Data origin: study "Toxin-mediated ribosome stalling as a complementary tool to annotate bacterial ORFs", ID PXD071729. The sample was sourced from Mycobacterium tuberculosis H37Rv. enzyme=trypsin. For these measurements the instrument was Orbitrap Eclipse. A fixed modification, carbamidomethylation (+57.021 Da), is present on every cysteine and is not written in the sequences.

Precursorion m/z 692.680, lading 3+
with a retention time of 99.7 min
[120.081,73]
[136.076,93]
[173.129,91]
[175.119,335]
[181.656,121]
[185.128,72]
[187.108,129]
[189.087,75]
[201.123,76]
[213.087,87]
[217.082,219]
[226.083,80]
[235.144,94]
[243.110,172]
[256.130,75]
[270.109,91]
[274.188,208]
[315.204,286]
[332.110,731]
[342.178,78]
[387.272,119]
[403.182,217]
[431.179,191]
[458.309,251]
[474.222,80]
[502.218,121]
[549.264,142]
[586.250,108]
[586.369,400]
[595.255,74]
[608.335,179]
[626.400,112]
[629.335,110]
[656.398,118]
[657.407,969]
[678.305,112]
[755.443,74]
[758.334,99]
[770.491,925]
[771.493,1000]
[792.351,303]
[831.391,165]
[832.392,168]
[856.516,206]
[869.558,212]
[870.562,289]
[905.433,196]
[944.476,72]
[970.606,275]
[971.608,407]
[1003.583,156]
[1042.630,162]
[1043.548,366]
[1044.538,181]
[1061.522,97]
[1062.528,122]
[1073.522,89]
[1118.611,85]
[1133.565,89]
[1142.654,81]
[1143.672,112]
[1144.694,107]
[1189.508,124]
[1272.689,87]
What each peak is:
175.119	y1 +R
549.264	y5
678.305	y6 +E
792.351	y7 +N
905.433	y8 +L
1061.522	y10 +GV
831.391	b7
944.476	b8 +L
235.144	a2
136.076	Y immonium
832.392	b7 isotope
1062.528	y10 isotope
Proposed sequence: YVQDDPLLAGVLNESTADR
How sure: probable, 90%
Explained intensity: 15%
Backbone bonds with an ion: 8 of 18
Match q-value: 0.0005
Source protein: Conserved protein (Rv2683, I6X540)
Position in protein: 78-96
Neutral mass: 2075.018 Da
Another precursor seems to contribute: TDDVAGDGTTTATVLAQALVR (3+), giving b2 217.082, y2 274.188, b3 332.110, y3 387.272, b4 431.179, y4 458.309, b5 502.218, y5 586.369, y6 657.407, y7 770.491, y8 869.558, y9 970.606